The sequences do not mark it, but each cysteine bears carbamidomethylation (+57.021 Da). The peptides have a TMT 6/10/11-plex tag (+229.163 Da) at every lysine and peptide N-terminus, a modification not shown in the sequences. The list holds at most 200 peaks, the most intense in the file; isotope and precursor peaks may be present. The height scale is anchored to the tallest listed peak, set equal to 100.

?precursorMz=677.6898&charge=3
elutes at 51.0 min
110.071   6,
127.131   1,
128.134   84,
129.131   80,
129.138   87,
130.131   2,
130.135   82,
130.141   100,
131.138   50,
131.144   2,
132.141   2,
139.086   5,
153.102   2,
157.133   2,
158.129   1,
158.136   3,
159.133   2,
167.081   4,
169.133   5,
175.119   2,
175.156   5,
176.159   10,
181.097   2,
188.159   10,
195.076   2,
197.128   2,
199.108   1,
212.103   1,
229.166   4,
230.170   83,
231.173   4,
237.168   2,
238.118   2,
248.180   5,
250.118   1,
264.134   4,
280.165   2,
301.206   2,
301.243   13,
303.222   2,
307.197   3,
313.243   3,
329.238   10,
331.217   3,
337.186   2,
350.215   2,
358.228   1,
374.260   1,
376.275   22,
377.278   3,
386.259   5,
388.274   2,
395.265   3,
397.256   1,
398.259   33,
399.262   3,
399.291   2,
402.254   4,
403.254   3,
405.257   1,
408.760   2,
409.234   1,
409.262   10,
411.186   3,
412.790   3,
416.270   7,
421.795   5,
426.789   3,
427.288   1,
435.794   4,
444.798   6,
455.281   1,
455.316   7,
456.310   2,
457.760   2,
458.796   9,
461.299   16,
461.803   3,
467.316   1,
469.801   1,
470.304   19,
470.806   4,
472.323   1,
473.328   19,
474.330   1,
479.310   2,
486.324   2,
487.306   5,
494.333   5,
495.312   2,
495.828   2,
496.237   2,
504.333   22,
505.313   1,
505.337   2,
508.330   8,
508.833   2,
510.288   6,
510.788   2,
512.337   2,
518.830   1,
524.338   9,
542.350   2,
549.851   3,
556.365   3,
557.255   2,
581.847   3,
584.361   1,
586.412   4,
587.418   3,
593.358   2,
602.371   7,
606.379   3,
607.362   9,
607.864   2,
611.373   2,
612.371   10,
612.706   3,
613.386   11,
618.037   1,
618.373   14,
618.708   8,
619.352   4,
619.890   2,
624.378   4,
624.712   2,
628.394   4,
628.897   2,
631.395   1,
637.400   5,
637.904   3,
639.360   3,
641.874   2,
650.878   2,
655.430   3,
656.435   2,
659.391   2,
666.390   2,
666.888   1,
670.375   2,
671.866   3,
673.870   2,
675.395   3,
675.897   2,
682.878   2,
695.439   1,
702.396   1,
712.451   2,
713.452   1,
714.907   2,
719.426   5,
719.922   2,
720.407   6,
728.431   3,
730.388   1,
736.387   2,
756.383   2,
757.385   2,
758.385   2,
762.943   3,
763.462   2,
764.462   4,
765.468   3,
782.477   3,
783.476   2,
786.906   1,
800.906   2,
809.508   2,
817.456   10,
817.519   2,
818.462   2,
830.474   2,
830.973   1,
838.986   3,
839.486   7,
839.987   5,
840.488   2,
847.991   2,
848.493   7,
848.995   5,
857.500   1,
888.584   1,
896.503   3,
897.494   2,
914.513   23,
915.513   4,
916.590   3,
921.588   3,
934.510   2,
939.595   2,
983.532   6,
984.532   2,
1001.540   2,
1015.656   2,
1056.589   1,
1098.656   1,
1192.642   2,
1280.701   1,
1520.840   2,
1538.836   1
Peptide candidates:
  VS[Phospho]PKS[Phospho]PPTDQK 99%
Modified residues: phosphorylation on S2 and phosphorylation on S5 | Theoretical neutral mass: 2030.0459 Da | Precursor mass error: +0.8 ppm | Backbone bonds with an ion: 7 of 10 | Protein's organism: Homo sapiens | Precursor neutral mass: 2030.048 Da | Stretches of unproven order: P3-S5, T8-D9
Labelled peaks:
130.141	tag reporter
129.138	tag reporter
128.134	tag reporter
230.170	whole tag
130.135	tag reporter
129.131	tag reporter
131.138	tag reporter
398.259	b2-H3PO4
914.513	y6
376.275	y1
504.333	y2
301.243	a1
817.456	y5
329.238	b1
510.288	b5-H3PO4^2
720.407	y4
983.532	y7-H3PO4
487.306	y2-NH3
719.426	y9-H3PO4^2
915.513	y6 isotope
231.173	whole tag isotope
411.186	internal PPTD
426.789	b4-H3PO4^2
896.503	y6-H2O
377.278	y1 isotope
399.262	b2-H3PO4 isotope
457.760	y6^2
495.312	b3-H3PO4
130.131	tag reporter
984.532	y7-H3PO4 isotope
486.324	y2-H2O
510.788	b5-H3PO4^2 isotope
496.237	b2
897.494	y6-NH3
818.462	y5 isotope
719.922	y9-H3PO4^2 isotope
131.144	tag reporter
505.337	y2 isotope
132.141	tag reporter isotope
127.131	tag reporter
427.288	b4-H3PO4^2 isotope
702.396	y4-H2O
409.234	y5^2

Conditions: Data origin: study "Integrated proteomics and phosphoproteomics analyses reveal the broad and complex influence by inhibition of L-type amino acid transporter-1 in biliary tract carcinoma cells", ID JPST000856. The sample originates from Homo sapiens. The sample: strain: KKU-100; material: biliary tract cancer cells; extract: IMAC phosphopeptide enrichment. Protein digestion was performed with trypsin. Acquired on Q Exactive.